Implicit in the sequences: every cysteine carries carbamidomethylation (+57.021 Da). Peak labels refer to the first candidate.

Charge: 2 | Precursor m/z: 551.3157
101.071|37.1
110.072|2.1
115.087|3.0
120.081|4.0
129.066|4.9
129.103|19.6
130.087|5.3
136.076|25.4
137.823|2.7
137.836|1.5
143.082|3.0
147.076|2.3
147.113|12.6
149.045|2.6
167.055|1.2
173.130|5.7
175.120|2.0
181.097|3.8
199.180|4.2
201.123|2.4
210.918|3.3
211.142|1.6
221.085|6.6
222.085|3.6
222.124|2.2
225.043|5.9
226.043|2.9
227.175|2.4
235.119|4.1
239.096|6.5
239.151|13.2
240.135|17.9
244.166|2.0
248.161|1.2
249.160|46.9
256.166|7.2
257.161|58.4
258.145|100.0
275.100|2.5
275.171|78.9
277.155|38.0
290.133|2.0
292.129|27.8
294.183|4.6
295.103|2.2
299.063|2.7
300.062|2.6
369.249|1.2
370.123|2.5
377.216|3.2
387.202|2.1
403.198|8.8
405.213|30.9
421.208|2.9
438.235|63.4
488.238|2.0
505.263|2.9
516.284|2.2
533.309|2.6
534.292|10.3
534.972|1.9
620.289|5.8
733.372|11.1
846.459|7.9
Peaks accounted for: 101.071 is imm. Q, 115.087 is a2, 129.103 is y1-H2O, 130.087 is y1-NH3, 143.082 is b2, 147.113 is y1, 248.161 is y2, 256.166 is b3, 369.249 is b4, 488.238 is y4-NH3, 505.263 is y4, 620.289 is y5, 733.372 is y6, 846.459 is y7
Peptide matches:
1. AALLIDQETK [85%]
Mods: none
Monoisotopic mass: 1100.6077 Da
Precursor mass error: +8.3 ppm
Cleavages seen: 7 of 9
Source protein: serine-type D-Ala-D-Ala carboxypeptidase (CD630_05150, Q188W3)
Organism: Clostridioides difficile

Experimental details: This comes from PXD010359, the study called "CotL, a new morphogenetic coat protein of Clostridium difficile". Taxon: Clostridioides difficile 630. Proteolysis: trypsin. The fragmentation method was HCD, and the measurements were made on Q Exactive HF.